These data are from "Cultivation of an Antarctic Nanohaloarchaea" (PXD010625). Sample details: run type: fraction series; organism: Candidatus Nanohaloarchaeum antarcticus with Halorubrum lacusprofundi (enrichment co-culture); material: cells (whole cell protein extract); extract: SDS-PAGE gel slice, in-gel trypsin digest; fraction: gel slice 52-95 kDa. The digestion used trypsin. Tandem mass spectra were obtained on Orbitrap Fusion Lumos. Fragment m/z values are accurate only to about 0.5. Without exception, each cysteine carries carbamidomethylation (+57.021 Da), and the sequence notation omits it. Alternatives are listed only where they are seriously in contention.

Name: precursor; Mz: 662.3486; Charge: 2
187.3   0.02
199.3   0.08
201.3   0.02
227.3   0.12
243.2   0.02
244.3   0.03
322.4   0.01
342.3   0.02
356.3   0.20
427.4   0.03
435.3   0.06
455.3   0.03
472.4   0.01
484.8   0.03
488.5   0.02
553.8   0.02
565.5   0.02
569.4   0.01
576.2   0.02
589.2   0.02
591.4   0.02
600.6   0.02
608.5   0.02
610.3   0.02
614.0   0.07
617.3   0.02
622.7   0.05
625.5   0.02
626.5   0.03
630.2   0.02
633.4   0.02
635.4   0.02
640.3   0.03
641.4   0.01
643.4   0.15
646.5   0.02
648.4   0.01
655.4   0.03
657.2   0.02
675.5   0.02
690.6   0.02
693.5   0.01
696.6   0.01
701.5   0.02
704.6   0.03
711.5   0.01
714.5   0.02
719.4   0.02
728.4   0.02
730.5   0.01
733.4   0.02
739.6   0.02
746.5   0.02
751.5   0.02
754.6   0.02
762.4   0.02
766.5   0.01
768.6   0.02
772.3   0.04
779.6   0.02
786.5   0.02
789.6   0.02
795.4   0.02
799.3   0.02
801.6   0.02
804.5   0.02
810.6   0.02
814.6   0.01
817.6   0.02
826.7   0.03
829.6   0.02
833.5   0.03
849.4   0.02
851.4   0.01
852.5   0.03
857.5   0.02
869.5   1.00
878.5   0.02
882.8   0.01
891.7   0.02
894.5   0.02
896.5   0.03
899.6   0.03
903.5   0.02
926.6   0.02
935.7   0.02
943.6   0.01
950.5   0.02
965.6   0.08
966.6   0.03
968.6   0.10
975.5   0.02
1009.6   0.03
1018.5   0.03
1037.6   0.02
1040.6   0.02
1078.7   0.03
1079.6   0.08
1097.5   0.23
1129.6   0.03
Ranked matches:
1. LIEVPEPNAEGR	90%
PTMs: none; Elemental formula: C57H94N16O20; Theoretical neutral mass: 1322.6830 Da; Mass error: -0.3 ppm; Bond coverage: 4 of 11; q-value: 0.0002; Precursor neutral mass: 1322.683 Da; Order not fixed by the main ion series: P5-E6, P7-R12
Assignments:
869.5: y8
1097.5: y10
356.3: b3
643.4: y6
227.3: b2
968.6: y9
1079.6: y10-H2O
199.3: a2
435.3: y8++
852.5: y8-NH3
484.8: y9++
427.4: a4
455.3: b4